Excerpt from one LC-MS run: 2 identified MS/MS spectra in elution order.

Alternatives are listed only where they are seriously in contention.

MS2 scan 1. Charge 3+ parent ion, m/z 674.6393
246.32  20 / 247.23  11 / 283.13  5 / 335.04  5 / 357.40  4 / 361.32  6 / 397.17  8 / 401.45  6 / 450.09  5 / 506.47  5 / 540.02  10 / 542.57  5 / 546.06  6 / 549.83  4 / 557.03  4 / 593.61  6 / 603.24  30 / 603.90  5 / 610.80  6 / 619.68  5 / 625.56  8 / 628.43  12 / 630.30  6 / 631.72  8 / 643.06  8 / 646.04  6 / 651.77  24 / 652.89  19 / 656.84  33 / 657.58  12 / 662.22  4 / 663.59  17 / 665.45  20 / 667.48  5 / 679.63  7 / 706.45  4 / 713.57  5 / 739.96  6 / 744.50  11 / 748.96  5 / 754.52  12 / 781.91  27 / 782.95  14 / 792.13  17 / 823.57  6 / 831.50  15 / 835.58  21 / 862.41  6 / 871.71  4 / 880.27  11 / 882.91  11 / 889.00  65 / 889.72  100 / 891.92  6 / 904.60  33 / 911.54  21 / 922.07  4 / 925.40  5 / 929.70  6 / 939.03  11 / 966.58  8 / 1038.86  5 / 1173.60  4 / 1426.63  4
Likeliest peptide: SQHSSSSSHWHQEGVDVK
Conf.: fairly high
Close rivals: n/a
Annotation: 246.32 -> y2, 361.32 -> y3, 911.54 -> y8, 792.13 -> y14(2+), 835.58 -> y15(2+), 603.24 -> y16(3+), 925.40 -> b9, 781.91 -> b14(2+), 831.50 -> b15(2+), 889.00 -> b16(2+), 628.43 -> y6-H2O, 744.50 -> b13-H2O(2+), 880.27 -> b16-H2O(2+) or b16-NH3(2+)

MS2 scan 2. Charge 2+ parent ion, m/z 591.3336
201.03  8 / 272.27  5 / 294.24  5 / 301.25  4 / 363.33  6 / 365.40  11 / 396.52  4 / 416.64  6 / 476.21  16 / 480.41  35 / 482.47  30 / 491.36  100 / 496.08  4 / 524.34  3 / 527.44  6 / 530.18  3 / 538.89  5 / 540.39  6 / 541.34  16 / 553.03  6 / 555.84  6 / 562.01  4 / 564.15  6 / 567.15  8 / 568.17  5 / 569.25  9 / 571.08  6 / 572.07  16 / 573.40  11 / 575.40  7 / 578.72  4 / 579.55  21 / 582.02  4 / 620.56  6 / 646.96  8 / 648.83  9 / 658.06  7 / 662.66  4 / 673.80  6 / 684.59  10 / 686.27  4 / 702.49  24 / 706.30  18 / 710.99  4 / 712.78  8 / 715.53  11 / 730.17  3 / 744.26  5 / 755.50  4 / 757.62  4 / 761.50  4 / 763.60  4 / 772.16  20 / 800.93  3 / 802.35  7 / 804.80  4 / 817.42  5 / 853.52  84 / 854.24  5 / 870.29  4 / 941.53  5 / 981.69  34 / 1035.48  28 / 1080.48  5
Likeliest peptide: TVKMLEYLGK
Conf.: high
Close rivals: n/a
Annotation: 480.41 -> y4, 853.52 -> y7, 981.69 -> y8, 491.36 -> y8(2+), 201.03 -> b2, 573.40 -> b5, 702.49 -> b6, 1035.48 -> b9, 482.47 -> y8-H2O(2+), 684.59 -> b6-H2O, 301.25 -> a3

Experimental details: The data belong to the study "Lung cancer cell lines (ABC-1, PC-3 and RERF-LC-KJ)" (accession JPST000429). The material is from Homo sapiens. Sample details: strain: PC-3; material: cells; health: lung adenocarcinoma. Peptides were produced with trypsin as the protease. Acquisition: CID on LTQ Orbitrap. Fragment masses are of low resolution, good to about 0.5 m/z.